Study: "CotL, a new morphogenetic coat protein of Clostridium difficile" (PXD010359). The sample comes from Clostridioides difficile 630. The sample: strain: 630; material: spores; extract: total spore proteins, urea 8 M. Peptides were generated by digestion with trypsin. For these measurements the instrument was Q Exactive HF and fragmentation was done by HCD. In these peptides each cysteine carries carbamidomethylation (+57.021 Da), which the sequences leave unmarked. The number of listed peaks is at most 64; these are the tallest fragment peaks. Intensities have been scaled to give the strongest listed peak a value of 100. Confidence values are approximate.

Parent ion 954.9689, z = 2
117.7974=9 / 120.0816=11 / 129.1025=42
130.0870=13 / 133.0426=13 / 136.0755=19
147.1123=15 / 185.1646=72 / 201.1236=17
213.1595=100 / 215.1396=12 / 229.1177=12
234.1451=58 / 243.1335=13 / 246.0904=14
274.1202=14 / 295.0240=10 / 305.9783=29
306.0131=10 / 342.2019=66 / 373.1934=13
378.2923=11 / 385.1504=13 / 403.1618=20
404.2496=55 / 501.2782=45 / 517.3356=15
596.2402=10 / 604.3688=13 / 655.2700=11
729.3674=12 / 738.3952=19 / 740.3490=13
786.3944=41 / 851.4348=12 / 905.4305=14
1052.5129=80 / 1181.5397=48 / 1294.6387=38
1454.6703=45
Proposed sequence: VLELCLESNSCSIGISK
Match probability: 0.90
Modified residues: only the fixed ones
Share of listed intensity explained: 72%
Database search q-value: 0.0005
Protein match: Diguanylate kinase signaling protein (CD630_33650, Q180L1)
Protein positions: 269-285
Organism: Clostridioides difficile
Observed mass: 1907.923 Da
Residues the ladder does not order: S8-N9, S10-C11, G14-I15
Ions assigned:
117.7974=9 unknown / 120.0816=11 unknown / 129.1025=42 y1-H2O
130.0870=13 y1-NH3 / 133.0426=13 imm(C(cam)) / 136.0755=19 unknown
147.1123=15 y1 / 185.1646=72 a2 / 201.1236=17 int(SI)
213.1595=100 b2 / 215.1396=12 int(LE-CO) / 229.1177=12 unknown
234.1451=58 y2 / 243.1335=13 int(LE) / 246.0904=14 unknown
274.1202=14 int(LC) / 295.0240=10 unknown / 305.9783=29 unknown
306.0131=10 unknown / 342.2019=66 b3 / 373.1934=13 unknown
378.2923=11 unknown / 385.1504=13 unknown / 403.1618=20 int(ELC)
404.2496=55 y4 / 501.2782=45 unknown / 517.3356=15 y5
596.2402=10 unknown / 604.3688=13 y6 / 655.2700=11 unknown
729.3674=12 unknown / 738.3952=19 unknown / 740.3490=13 unknown
786.3944=41 unknown / 851.4348=12 y8 / 905.4305=14 y16++
1052.5129=80 y10 / 1181.5397=48 y11 / 1294.6387=38 y12
1454.6703=45 y13